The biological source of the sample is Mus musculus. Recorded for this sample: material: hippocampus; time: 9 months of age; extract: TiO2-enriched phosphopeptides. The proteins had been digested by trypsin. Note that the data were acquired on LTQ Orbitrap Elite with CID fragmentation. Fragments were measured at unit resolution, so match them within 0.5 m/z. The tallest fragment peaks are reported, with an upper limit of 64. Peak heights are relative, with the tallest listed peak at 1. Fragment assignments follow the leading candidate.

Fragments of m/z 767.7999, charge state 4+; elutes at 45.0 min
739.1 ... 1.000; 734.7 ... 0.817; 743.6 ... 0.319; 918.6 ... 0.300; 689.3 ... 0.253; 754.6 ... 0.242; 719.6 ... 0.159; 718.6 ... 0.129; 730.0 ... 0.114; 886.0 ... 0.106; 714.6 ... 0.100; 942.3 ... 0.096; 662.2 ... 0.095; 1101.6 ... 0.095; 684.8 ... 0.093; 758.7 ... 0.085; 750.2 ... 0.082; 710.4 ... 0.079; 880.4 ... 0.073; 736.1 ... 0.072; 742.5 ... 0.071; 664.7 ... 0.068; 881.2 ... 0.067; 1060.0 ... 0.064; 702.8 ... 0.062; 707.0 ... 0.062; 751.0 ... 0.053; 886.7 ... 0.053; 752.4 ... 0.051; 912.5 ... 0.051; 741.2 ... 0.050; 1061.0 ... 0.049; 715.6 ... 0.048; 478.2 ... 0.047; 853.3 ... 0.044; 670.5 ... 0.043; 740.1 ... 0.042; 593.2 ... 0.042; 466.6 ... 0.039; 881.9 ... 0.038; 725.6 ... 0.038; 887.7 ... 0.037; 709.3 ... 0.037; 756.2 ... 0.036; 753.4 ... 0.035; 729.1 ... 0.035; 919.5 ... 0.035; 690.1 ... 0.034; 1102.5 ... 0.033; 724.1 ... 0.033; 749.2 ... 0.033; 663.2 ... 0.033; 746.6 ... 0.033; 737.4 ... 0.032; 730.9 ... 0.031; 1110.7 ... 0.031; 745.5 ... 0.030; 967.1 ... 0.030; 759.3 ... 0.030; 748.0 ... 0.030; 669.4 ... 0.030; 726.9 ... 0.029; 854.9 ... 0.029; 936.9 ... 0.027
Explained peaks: [(478.2, "y4"), (593.2, "y5"), (730.0, "y19(3+)"), (918.6, "y24(3+)"), (942.3, "y25(3+)"), (662.2, "y6-18"), (967.1, "b17-98(2+)"), (1060.0, "b19-98(2+)"), (1110.7, "b20-98(2+)"), (886.0, "y24-98(3+) or y23(3+)"), (743.6, "prec-98(4+)"), (663.2, "y6-18+i")]
Putative IDs:
#1 EDAPPEDKES[Phospho]ES[Phospho]EAKLDGETASDSESR	very low, 20%
#2 EDAPPEDKESES[Phospho]EAKLDGET[Phospho]ASDSESR	very low, 20%
#3 EDAPPEDKESES[Phospho]EAKLDGETAS[Phospho]DSESR	very low, 20%
#4 EDAPPEDKES[Phospho]ESEAKLDGET[Phospho]ASDSESR	very low, 15%
Too few site-determining ions to place the modification firmly.